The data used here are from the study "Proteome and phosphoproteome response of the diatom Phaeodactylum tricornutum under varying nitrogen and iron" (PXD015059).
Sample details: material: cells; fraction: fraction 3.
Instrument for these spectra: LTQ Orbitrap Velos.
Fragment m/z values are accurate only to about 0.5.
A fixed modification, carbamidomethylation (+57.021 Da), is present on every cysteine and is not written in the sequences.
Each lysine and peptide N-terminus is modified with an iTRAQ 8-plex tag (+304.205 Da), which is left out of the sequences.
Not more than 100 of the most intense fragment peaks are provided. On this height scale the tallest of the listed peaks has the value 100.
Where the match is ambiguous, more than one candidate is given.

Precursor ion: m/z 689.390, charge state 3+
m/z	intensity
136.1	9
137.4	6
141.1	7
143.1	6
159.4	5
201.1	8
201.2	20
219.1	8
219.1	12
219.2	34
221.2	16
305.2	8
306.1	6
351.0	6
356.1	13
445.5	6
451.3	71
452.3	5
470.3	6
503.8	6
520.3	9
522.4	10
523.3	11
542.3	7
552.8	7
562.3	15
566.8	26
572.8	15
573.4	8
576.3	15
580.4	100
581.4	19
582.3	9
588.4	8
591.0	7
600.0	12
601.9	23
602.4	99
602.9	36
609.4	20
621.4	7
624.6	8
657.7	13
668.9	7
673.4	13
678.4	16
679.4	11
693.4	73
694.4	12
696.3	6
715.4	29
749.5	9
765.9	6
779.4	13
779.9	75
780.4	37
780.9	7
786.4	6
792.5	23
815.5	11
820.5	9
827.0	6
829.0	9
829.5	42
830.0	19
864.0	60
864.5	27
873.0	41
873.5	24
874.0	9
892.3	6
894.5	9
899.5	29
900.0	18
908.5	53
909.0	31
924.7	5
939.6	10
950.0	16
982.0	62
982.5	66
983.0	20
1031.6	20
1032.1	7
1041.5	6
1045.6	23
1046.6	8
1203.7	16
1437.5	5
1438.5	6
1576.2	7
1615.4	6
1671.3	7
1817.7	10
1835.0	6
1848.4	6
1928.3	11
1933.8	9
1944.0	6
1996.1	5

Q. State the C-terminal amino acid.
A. K, that is, lysine.

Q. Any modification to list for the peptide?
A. Yes, this peptide has phosphorylation on S2.

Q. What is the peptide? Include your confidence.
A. AS(+79.97)NNKPSVEK (0.99)

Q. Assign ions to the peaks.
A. y1 451.3; y2 580.4; b5 1203.7; b5^2 602.4; y2-18 562.3; y4-17 749.5; y7-18^2 696.3; b4-98 673.4; b6-98^2 601.9; y1 13C 452.3; y2 13C 581.4

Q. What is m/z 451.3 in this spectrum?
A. m/z 451.3 = y1; the last residue (K), charge 1+.

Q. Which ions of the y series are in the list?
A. y1 and y2.